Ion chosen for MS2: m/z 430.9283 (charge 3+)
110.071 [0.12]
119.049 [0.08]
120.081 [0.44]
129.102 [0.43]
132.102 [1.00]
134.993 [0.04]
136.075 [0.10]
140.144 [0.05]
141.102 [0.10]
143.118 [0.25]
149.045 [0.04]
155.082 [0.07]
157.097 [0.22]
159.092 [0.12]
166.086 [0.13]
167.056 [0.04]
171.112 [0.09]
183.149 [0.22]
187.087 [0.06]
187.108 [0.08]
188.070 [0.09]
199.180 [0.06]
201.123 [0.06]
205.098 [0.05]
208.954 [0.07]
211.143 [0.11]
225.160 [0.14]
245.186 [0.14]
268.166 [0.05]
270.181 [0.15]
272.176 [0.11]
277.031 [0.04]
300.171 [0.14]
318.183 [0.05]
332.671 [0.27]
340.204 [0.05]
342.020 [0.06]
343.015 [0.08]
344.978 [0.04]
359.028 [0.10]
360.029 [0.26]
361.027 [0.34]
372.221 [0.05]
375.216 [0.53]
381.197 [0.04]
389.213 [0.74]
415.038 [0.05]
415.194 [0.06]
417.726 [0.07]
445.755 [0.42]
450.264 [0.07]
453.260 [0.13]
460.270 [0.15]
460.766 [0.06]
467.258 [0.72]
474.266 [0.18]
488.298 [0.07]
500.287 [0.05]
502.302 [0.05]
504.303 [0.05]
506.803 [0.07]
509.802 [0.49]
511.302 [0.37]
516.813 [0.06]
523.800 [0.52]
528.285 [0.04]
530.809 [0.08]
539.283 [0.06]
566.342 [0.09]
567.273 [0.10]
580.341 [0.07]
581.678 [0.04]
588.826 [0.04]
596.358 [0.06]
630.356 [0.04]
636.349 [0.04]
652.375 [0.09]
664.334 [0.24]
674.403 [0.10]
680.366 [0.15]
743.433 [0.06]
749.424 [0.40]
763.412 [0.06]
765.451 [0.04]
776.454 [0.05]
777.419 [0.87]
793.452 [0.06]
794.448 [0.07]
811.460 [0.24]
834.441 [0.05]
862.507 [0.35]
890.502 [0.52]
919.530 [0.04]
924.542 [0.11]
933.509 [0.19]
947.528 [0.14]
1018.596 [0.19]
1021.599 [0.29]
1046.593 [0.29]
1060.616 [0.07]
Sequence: VGLPLHRGCLLI, 0.99
Modified residues: none; Elemental formula: C59H103N17O13S; Matched intensity: 34%; Backbone bonds with an ion: 9 of 11; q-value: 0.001; Species: Homo sapiens
Marked peaks: 132.102 y1, 467.258 b9^2, 523.800 b10^2, 129.102 a2, 511.302 y9^2, 1046.593 b10, 1021.599 y9, 664.334 int. PLHRGC, 811.460 y7, 157.097 b2, 933.509 b9, 1018.596 a10, 270.181 b3, 245.186 y2, 110.071 immonium H, 924.542 y8, 674.403 y6, 580.341 b11^2, 596.358 y11^2, 504.303 int. PLHR, 268.166 int. GLP

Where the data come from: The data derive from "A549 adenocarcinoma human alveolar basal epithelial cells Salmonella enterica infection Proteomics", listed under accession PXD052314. Species listed for the study: Escherichia coli and Homo sapiens. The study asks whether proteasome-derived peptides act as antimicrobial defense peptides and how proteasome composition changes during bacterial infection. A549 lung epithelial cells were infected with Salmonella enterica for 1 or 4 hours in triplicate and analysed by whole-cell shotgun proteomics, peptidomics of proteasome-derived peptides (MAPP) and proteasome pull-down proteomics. The sample: strain: A549; material: cells. Measurement was carried out with no protease digestion. Acquisition: HCD on Orbitrap Exploris 480.